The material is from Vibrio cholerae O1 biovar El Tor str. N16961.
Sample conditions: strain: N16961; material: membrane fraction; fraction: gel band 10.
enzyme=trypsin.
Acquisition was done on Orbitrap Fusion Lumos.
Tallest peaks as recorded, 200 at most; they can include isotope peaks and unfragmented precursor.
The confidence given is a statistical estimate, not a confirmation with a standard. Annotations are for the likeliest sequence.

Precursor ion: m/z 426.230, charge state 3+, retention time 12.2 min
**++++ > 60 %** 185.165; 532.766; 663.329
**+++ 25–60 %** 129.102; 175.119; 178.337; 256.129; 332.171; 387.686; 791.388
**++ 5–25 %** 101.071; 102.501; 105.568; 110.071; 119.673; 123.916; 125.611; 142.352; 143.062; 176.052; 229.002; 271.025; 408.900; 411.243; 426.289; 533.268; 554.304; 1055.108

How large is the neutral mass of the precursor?
M = (m/z − 1.00728) × 3 = 1275.668 Da.

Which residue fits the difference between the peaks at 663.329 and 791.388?
Observed 128.059, residue mass 128.059, matched to glutamine (Q).

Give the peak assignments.
175.12 y1 | 411.24 y3 | 663.33 y5 | 332.17 y5^2+ | 791.39 y6 | 532.77 y9^2+ | 387.69 y6-17^2+ | 185.17 a2 | 101.07 Imm-Q | 110.07 Imm-H | 533.27 y9^2+ iso1

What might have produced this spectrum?
LVSSVQHDVHR [0.99]

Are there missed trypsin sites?
There are none.